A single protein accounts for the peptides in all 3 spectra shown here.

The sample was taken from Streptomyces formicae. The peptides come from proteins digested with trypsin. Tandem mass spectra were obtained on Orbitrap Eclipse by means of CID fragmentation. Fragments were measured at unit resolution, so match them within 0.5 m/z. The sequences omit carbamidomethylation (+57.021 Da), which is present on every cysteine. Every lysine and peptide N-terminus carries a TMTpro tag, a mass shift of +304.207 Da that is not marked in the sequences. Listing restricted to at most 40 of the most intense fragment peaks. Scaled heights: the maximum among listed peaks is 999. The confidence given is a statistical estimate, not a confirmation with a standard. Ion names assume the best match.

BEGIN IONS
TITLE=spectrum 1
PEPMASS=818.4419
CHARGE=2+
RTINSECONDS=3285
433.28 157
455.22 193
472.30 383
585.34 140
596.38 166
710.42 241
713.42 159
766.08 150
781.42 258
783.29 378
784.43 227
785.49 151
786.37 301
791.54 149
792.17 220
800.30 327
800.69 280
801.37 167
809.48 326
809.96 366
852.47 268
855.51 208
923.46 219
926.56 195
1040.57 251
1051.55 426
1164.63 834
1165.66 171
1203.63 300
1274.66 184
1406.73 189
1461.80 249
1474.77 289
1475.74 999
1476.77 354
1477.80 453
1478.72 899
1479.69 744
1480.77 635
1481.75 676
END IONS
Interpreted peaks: {"b9": 1164.63, "b8": 1051.55, "y4": 472.30, "parent-H2O++": 809.48, "y11": 1203.63, "b6": 852.47, "b5": 781.42, "y10": 1040.57, "b12": 1461.80, "b4": 710.42, "y7": 784.43, "b7": 923.46, "y8": 855.51, "y9": 926.56, "y4-NH3": 455.22, "y12": 1274.66, "b9 13C": 1165.66, "b3": 596.38, "y6": 713.42, "b2": 433.28, "y5": 585.34}
Peptide candidates:
* GAYNAAAQLPAER [secure]

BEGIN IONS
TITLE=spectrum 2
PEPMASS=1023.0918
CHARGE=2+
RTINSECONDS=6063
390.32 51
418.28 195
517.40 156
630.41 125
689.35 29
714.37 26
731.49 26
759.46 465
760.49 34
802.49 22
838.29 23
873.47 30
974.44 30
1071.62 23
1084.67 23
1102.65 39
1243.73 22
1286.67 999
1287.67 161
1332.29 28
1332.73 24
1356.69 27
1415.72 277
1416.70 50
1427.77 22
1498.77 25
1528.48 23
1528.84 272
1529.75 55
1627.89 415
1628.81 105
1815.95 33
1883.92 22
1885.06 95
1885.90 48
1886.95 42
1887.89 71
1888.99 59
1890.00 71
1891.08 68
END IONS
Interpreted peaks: {"y14": 1286.67, "b4": 759.46, "y17": 1627.89, "y15": 1415.72, "y16": 1528.84, "b1": 418.28, "y14 13C": 1287.67, "b2": 517.40, "b3": 630.41, "y17 13C": 1628.81, "y16 13C": 1529.75, "a1": 390.32, "y15 13C": 1416.70, "y12": 1102.65, "b4 13C": 760.49, "y9": 873.47, "y10": 974.44, "y7": 689.35, "b11": 1356.69, "a4": 731.49, "b13": 1498.77, "b8": 1071.62, "y12-H2O": 1084.67, "b10": 1243.73, "y8": 802.49, "b12": 1427.77}
Peptide candidates:
* IVLEPSGATALAALMAGR [secure]

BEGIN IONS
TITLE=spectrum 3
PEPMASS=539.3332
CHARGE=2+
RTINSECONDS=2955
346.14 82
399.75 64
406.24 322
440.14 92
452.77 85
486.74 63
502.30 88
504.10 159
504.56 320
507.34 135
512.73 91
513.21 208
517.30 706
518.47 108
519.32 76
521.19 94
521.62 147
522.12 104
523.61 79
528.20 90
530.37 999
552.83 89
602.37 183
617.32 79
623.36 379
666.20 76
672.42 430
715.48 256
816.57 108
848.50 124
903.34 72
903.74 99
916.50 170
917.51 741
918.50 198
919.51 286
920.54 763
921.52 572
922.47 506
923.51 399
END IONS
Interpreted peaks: {"parent-H2O++": 530.37, "y6": 672.42, "b1": 406.24, "b4": 715.48, "b3": 602.37, "b5": 816.57, "y3-NH3": 346.14}
Peptide candidates:
* TPVLTSR [secure]

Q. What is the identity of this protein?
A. threonine ammonia-lyase (KY5_0977, A0A291Q3D2).

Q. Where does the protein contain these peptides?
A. TPVLTSR (26-32), GAYNAAAQLPAER (59-71), IVLEPSGATALAALMAGR (277-294).

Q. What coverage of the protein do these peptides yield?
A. 38 of 327 amino acid residues (12%).